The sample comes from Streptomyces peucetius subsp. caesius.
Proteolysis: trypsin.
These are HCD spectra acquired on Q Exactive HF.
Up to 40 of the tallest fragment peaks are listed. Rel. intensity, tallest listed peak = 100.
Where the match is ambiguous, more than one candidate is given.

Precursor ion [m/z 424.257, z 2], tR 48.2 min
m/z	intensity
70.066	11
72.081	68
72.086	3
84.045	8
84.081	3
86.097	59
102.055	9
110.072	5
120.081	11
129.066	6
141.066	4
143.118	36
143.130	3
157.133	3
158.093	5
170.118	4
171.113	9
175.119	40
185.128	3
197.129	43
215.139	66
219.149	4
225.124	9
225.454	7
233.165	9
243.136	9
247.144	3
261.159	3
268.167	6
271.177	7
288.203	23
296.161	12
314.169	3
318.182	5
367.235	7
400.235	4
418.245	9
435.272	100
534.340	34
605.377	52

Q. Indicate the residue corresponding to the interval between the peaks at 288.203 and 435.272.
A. The interval measures 147.069 and matches phenylalanine (F), residue mass 147.068.

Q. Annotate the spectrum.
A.
* 72.081 = immonium V
* 84.045 = immonium E-H2O
* 86.097 = immonium L/I
* 102.055 = a1
* 120.081 = immonium F
* 143.118 = AV-CO internal
* 157.133 = LA-CO internal
* 158.093 = y1-NH3
* 171.113 = AV internal
* 175.119 = y1
* 185.128 = LA internal
* 215.139 = a2
* 219.149 = VF-CO internal
* 225.124 = b2-H2O
* 233.165 = FL-CO internal
* 243.136 = b2
* 247.144 = VF internal
* 261.159 = FL internal
* 271.177 = y2-NH3
* 288.203 = y2
* 296.161 = b3-H2O
* 314.169 = b3
* 318.182 = AVF internal
* 418.245 = y3-NH3
* 435.272 = y3
* 534.340 = y4
* 605.377 = y5

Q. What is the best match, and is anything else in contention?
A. ELAVFLR
Confidence in the match: 99%

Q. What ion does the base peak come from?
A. m/z 435.272 represents y3, namely the last 3 residues (FLR), charge 1+.